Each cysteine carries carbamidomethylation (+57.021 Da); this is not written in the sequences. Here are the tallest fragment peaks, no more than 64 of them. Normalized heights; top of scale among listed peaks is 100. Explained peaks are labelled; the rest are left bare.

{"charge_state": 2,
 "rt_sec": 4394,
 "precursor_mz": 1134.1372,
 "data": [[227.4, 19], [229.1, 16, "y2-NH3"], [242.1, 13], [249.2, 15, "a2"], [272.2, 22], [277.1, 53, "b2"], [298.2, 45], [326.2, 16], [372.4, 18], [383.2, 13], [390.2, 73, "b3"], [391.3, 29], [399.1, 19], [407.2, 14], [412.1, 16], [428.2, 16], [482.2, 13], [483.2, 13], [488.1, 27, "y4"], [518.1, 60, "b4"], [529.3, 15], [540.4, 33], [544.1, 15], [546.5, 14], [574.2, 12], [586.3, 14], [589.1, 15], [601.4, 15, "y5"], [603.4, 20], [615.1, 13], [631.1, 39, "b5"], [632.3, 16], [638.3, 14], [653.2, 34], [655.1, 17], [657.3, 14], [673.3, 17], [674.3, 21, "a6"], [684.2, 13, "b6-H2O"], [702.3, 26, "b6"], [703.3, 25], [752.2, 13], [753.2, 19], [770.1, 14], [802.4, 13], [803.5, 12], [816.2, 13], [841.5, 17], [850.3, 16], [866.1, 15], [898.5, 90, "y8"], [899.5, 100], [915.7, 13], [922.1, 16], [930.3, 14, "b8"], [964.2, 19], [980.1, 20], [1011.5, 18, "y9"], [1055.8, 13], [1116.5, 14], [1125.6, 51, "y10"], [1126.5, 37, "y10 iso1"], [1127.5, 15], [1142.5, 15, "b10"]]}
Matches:
* M[Oxidation]ELQLALDLVNIPEAIELVK [confident]
Formula: C102H175N23O32S; Mass error: +4.6 ppm; Bond coverage: 11 of 19; Species: Bacillus subtilis; Neutral mass: 2266.260 Da; Order not shown by the fragments: M1-E2, L7-D8, L9-V10, P13-A15, E17-K20

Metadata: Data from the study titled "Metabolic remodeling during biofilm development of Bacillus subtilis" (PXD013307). The sample was taken from Bacillus subtilis subsp. subtilis NCIB 3610 = ATCC 6051 = DSM 10. Sample details: strain: NCIB 3610; material: pellicle biofilm cells; time: 32 h. For digestion, trypsin was used. For these spectra the fragmentation method was HCD. Low-resolution MS/MS; allow 0.5 m/z on fragment masses.